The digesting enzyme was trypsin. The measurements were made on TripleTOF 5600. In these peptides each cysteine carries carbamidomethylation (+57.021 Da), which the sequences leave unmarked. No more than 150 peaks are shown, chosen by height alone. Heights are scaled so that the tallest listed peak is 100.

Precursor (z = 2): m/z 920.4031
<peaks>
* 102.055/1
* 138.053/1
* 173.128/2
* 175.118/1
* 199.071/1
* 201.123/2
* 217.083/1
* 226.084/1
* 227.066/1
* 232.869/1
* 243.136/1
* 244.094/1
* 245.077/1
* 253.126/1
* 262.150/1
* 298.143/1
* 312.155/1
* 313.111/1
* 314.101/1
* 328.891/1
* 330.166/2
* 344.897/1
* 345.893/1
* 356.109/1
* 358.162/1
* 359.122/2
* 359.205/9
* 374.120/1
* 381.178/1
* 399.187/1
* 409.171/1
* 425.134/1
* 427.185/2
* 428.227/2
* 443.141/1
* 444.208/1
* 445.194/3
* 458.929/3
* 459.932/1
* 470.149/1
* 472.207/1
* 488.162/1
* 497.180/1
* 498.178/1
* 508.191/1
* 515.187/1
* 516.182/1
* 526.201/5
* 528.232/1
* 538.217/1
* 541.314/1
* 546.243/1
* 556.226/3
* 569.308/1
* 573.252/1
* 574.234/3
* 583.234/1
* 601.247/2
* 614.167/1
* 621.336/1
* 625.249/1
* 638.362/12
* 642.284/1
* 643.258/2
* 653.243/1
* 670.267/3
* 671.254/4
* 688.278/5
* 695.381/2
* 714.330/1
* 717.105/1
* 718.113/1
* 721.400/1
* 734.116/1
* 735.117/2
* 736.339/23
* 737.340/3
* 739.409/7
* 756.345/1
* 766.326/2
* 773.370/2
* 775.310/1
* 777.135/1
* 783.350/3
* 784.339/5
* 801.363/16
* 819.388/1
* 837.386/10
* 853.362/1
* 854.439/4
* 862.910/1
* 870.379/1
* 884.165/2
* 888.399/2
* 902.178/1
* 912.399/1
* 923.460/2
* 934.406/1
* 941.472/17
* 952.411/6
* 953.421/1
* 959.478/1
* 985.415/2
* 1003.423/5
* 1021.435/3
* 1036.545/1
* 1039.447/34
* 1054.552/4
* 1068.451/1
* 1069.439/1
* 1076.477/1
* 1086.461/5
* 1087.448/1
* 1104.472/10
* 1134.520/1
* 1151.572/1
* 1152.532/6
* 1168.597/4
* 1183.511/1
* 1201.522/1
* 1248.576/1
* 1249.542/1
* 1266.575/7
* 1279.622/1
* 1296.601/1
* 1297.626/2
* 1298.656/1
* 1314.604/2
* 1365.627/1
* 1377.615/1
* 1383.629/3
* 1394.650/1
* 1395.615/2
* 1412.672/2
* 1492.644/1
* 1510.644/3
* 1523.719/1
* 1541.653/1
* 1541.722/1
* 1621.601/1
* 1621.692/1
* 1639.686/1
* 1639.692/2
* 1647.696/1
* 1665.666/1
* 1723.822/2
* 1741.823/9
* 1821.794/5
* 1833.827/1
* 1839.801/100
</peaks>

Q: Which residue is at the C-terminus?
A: R = arginine.

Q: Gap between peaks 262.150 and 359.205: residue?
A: Here the gap is 97.055, a match for proline (P) with its residue mass of 97.053.

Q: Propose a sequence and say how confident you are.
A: SLEDENISDTPLS[Phospho]PSR, very high

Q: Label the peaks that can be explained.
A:
175.12,y1
262.15,y2
359.21,y3
526.20,y4
736.34,y6
837.39,y7
952.41,y8
1039.45,y9
1152.53,y10
1266.58,y11
1395.62,y12
1510.64,y13
1639.69,y14
201.12,b2
330.17,b3
445.19,b4
574.23,b5
688.28,b6
801.36,b7
888.40,b8
1003.42,b9
1104.47,b10
1201.52,b11
1314.60,b12
428.23,y4-H3PO4
508.19,y4-H2O
541.31,y5-H3PO4
638.36,y6-H3PO4
739.41,y7-H3PO4
854.44,y8-H3PO4
934.41,y8-H2O
941.47,y9-H3PO4
1021.44,y9-H2O
1054.55,y10-H3PO4
1134.52,y10-H2O
1168.60,y11-H3PO4
1248.58,y11-H2O
1249.54,y11-NH3
1297.63,y12-H3PO4
1377.62,y12-H2O
1412.67,y13-H3PO4
1492.64,y13-H2O
1541.72,y14-H3PO4
312.16,b3-H2O
427.19,b4-H2O
556.23,b5-H2O
670.27,b6-H2O
671.25,b6-NH3
783.35,b7-H2O
784.34,b7-NH3
870.38,b8-H2O
985.42,b9-H2O
1086.46,b10-H2O
1087.45,b10-NH3
1183.51,b11-H2O
1296.60,b12-H2O
1383.63,b13-H3PO4
1647.70,b15-H2O
173.13,a2
546.24,a5
773.37,a7
1076.48,a10
1839.80,prec
199.07,int DT-H2O
217.08,int DT
226.08,int EN-H2O
227.07,int ED-H2O
243.14,int LE
244.09,int EN
245.08,int ED
356.11,int EDE-H2O
358.16,int LED
359.12,int DEN
374.12,int EDE
444.21,int ENIS
472.21,int DENI
488.16,int EDEN
102.06,immonium E
737.34,y6 isotope
953.42,y8 isotope

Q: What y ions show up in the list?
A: y1, y2, y3, y4, y6, y7, y8, y9, y10, y11, y12, y13 and y14.

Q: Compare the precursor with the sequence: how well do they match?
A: The error is -1.0 ppm, given a calculated m/z of 920.4040.

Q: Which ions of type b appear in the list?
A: b2, b3, b4, b5, b6, b7, b8, b9, b10, b11 and b12.